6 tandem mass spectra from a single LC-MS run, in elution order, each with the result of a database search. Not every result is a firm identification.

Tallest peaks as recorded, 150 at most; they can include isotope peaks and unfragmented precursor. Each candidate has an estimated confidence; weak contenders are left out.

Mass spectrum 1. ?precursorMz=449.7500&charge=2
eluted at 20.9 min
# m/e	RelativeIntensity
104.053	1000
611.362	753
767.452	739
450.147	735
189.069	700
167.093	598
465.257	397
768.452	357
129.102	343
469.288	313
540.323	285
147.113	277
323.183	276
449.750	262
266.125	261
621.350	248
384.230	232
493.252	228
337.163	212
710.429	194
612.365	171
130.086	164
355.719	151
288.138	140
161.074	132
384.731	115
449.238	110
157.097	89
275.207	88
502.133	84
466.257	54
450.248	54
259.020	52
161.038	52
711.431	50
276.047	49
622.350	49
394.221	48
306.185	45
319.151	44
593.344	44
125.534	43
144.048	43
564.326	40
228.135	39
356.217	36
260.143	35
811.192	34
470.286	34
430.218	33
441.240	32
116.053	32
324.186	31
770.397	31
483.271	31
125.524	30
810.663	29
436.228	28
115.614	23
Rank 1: MGVAAH(+57.02)KK
Conf.: 0.75
Ion assignments: 104.053 imm M; 129.102 y1-H2O; 130.086 y1-NH3; 147.113 y1; 157.097 GV internal; 161.074 a2; 189.069 b2; 228.135 GVA internal; 260.143 a3; 266.125 AH(+57.02) internal; 275.207 y2; 288.138 b3; 306.185 y5++; 323.183 H(+57.02)K internal; 324.186 H(+57.02)K internal iso1; 337.163 AAH(+57.02) internal; 355.719 y6++; 384.230 y7++; 384.731 y7++ iso1; 394.221 AH(+57.02)K internal; 436.228 VAAH(+57.02) internal; 441.240 precursor-NH3++; 449.750 precursor++; 450.248 precursor++ iso1; 465.257 AAH(+57.02)K internal; 466.257 AAH(+57.02)K internal iso1; 469.288 y3; 540.323 y4; 611.362 y5; 612.365 y5 iso1; 710.429 y6; 711.431 y6 iso1; 767.452 y7; 768.452 y7 iso1

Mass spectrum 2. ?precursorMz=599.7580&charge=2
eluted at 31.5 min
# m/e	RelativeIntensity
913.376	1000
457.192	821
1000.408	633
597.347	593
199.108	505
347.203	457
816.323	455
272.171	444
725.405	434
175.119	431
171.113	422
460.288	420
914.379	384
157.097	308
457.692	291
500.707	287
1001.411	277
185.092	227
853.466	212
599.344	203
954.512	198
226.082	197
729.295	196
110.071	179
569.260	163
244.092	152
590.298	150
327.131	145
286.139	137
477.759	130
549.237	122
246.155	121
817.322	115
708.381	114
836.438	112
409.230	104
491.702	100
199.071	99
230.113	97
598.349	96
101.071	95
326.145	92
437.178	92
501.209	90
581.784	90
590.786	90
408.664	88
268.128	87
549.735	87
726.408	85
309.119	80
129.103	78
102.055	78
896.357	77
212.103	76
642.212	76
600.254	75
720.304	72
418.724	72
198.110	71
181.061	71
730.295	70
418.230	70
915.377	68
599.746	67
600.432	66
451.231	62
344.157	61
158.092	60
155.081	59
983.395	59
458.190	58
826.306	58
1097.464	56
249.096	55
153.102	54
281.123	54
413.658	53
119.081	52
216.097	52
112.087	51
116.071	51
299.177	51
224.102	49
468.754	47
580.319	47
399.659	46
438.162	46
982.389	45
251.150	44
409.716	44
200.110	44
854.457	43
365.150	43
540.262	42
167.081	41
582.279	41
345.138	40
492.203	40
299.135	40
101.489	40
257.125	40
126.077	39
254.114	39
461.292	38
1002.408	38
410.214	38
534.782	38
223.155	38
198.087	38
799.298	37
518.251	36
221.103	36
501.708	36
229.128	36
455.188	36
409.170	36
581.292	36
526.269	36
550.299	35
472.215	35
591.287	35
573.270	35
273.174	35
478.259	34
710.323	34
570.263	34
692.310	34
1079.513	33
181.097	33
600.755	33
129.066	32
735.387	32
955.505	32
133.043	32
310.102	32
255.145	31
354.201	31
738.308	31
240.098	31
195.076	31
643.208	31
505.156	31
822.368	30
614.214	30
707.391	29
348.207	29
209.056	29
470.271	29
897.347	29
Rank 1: TPSPSC(+57.02)C(+57.02)HPR
Conf.: 0.99
Monoisotopic mass: 1197.5019 Da | Mass error: -0.4 ppm | Intensity explained: 53% | Protein match: Immunoglobulin heavy constant alpha 1 (IGHA1, P01876) | Taxon: Homo sapiens | Specificity: one end was not made by the enzyme
Ion assignments: 110.071 imm H; 112.087 imm R-NH3; 133.043 imm C(cam); 157.097 PS-CO internal; 158.092 y1-NH3; 167.081 PS-H2O internal; 171.113 a2; 175.119 y1; 181.097 b2-H2O; 185.092 PS internal; 199.108 b2; 200.110 b2 iso1; 255.145 y2-NH3; 268.128 b3-H2O; 272.171 y2; 273.174 y2 iso1; 286.139 b3; 365.150 y5++; 399.659 y6-H2O++; 408.664 y6++; 409.170 y6++ iso1; 409.230 y3; 457.192 y7++; 457.692 y7++ iso1; 458.190 y7++ iso2; 491.702 y8-H2O++; 492.203 y8-H2O++ iso1; 500.707 y8++; 501.209 y8++ iso1; 501.708 y8++ iso2; 505.156 PSC(+57.02)C(+57.02) internal; 549.237 y9++; 549.735 y9++ iso1; 569.260 y4; 570.263 y4 iso1; 642.212 PSC(+57.02)C(+57.02)H internal; 729.295 y5; 730.295 y5 iso1; 799.298 y6-NH3; 816.323 y6; 817.322 y6 iso1; 896.357 y7-NH3; 913.376 y7; 914.379 y7 iso1; 915.377 y7 iso2; 982.389 y8-H2O; 1000.408 y8; 1001.411 y8 iso1; 1002.408 y8 iso2; 1097.464 y9

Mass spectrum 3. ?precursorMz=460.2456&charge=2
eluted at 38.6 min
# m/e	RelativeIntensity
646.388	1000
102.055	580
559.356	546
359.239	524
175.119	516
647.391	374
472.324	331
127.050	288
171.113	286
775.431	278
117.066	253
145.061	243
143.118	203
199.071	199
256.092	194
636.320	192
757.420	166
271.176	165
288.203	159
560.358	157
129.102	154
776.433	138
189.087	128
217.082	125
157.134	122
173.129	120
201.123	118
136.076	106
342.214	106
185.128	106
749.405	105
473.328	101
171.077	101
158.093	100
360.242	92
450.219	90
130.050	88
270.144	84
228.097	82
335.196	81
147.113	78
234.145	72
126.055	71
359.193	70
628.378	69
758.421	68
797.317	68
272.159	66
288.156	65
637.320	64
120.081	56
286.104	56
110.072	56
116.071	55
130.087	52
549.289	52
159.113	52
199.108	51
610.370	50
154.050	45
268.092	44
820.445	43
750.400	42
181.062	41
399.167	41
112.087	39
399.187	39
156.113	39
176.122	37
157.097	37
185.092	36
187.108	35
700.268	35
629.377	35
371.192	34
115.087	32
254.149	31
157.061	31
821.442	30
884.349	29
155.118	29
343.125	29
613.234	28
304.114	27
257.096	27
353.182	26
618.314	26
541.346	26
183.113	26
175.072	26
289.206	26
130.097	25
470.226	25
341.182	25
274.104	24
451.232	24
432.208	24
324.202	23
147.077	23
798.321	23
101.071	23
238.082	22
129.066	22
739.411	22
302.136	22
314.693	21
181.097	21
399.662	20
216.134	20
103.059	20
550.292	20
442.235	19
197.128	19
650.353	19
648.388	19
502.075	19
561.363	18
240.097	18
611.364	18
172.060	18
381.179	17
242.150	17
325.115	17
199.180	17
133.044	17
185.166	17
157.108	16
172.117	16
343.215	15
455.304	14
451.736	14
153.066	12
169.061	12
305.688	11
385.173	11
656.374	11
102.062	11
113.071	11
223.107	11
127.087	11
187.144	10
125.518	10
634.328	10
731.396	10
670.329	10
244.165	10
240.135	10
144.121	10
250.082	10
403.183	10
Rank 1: GSESSLALR
Conf.: 0.99
Monoisotopic mass: 918.4771 Da | Mass error: -0.4 ppm | Intensity explained: 68% | Protein match: Scavenger receptor cysteine-rich domain-containing protein DMBT1 (DMBT1, Q9UGM3) | Taxon: Homo sapiens | Specificity: one end was not made by the enzyme
Ion assignments: 102.055 imm E; 103.059 imm E iso1; 112.087 imm R-NH3; 117.066 a2; 127.050 b2-H2O; 145.061 b2; 147.077 SS-CO internal; 157.061 SS-H2O internal; 157.108 y1-H2O; 157.134 LA-CO internal; 158.093 y1-NH3; 173.129 SL-CO internal; 175.072 SS internal; 175.119 y1; 176.122 y1 iso1; 183.113 SL-H2O internal; 185.128 LA internal; 189.087 SE-CO internal; 199.071 SE-H2O internal; 201.123 SL internal; 217.082 SE internal; 254.149 SLA-H2O internal; 256.092 b3-H2O; 257.096 b3-H2O iso1; 270.144 SSL-H2O internal; 271.176 y2-NH3; 272.159 SLA internal; 274.104 b3; 286.104 SES-H2O internal; 288.156 SSL internal; 288.203 y2; 289.206 y2 iso1; 304.114 SES internal; 314.693 y6-H2O++; 342.214 y3-NH3; 343.125 b4-H2O; 343.215 y3-NH3 iso1; 359.193 SSLA internal; 359.239 y3; 360.242 y3 iso1; 472.324 y4; 473.328 y4 iso1; 541.346 y5-H2O; 559.356 y5; 560.358 y5 iso1; 561.363 y5 iso2; 628.378 y6-H2O; 629.377 y6-H2O iso1; 646.388 y6; 647.391 y6 iso1; 648.388 y6 iso2; 757.420 y7-H2O; 758.421 y7-H2O iso1; 775.431 y7; 776.433 y7 iso1

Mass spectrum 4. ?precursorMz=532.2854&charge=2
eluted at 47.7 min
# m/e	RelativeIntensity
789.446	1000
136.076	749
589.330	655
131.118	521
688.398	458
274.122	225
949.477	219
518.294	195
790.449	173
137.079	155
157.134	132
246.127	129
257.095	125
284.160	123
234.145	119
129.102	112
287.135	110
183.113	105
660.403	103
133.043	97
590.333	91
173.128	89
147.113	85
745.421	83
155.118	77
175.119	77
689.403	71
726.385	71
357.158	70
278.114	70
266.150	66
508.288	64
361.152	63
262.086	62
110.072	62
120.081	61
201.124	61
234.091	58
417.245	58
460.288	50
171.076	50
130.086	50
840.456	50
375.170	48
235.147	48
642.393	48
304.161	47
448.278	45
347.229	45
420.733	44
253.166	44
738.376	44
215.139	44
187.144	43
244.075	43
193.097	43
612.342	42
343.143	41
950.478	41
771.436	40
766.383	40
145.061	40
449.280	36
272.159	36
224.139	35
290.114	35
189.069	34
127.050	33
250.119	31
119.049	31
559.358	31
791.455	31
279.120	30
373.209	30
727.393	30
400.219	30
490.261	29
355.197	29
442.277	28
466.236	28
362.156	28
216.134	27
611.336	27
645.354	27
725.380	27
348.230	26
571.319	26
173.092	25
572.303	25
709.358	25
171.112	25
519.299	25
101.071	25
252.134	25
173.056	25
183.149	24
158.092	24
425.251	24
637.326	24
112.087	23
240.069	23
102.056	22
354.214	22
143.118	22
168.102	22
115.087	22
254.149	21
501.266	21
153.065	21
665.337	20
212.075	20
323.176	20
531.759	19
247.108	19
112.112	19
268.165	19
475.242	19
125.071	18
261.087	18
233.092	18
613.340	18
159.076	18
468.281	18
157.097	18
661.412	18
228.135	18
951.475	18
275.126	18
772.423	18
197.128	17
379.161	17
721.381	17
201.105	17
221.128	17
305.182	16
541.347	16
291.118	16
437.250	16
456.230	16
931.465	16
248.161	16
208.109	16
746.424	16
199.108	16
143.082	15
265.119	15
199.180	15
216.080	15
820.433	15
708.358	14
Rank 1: IC(+57.02)SLVIDSR selected as M+1
Conf.: 0.99
Monoisotopic mass: 1061.5539 Da | Intensity explained: 32% | Protein match: Synaptonemal complex protein 2 (SYCP2, Q9BX26) | Taxon: Homo sapiens
Ion assignments: 112.087 imm R-NH3; 133.043 imm C(cam); 158.092 y1-NH3; 175.119 y1; 246.127 a2; 274.122 b2; 275.126 b2 iso1; 343.143 b3-H2O; 361.152 b3; 362.156 b3 iso1; 456.230 b4-H2O; 466.236 y8-H2O++; 475.242 y8++; 490.261 y4; 571.319 y5-H2O; 572.303 y5-NH3; 589.330 y5; 590.333 y5 iso1; 771.436 y7-H2O; 772.423 y7-NH3; 789.446 y7; 790.449 y7 iso1; 791.455 y7 iso2; 931.465 y8-H2O; 949.477 y8; 950.478 y8 iso1; 951.475 y8 iso2

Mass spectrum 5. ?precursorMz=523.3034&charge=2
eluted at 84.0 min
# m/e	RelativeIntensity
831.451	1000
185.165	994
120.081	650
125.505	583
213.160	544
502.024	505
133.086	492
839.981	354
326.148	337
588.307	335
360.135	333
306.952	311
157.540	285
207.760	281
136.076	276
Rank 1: none found

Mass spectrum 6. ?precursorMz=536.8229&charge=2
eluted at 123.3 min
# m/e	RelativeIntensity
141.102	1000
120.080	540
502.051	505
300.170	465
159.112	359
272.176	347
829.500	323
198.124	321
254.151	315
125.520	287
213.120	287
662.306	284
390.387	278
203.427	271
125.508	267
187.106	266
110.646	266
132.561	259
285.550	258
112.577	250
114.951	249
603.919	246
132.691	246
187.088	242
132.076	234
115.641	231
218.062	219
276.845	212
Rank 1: WIQSKRPR selected as M+2
Conf.: 0.35
Ion assignments: 272.176 y2; 300.170 b2

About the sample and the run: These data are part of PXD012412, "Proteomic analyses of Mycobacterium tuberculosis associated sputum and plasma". Organisms in this study: Mycobacterium tuberculosis and Homo sapiens. Proteomic survey of sputum and blood plasma from people with active tuberculosis, latent tuberculosis and healthy individuals, aiming to find biomarkers that distinguish infection outcomes. Proteins digested by filter-aided sample preparation (FASP) with trypsin; shotgun LC-MS/MS on an Ultimate 3000 nano-LC coupled to a Q Exactive mass spectrometer, data-dependent acquisition. Conditions of this sample: extract: FASP tryptic digest. Proteins were digested with trypsin. Data were collected with HCD fragmentation on Q Exactive.